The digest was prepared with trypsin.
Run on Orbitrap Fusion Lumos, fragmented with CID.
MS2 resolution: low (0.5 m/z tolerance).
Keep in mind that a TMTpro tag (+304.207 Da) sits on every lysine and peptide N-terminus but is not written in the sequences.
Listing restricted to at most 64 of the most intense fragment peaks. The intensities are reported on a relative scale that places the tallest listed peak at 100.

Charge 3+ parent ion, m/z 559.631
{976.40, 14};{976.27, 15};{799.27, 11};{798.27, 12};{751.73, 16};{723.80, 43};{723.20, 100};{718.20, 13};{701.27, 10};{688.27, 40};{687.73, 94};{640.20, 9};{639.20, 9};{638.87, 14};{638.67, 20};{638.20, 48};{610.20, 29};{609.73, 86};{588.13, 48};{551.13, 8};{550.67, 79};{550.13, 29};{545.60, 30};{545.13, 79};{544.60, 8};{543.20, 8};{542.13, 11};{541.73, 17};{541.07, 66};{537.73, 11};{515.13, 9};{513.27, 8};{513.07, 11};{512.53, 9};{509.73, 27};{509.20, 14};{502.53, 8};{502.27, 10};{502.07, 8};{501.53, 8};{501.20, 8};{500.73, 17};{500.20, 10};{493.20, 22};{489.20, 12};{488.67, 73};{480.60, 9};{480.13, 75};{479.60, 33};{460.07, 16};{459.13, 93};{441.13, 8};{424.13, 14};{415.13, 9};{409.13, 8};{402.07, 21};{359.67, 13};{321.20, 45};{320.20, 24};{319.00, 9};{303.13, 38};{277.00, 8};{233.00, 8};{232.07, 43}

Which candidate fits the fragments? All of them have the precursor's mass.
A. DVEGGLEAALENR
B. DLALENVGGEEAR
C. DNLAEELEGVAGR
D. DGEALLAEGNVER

Which one? C, DNLAEELEGVAGR. Matched b and y fragment ions: 2 for A, 3 for B, 9 for C and 1 for D.

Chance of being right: 0.99
Peak labels: 232.07 = y2, 303.13 = y3, 402.07 = y4, 459.13 = y5, 588.13 = y6, 701.27 = y7, 480.13 = y9²⁺, 718.20 = b4, 976.27 = b6, 488.67 = b6²⁺, 545.13 = b7²⁺, 609.73 = b8²⁺, 638.20 = b9²⁺, 687.73 = b10²⁺, 723.20 = b11²⁺, 751.73 = b12²⁺, 441.13 = y5-H2O, 460.07 = y5 13C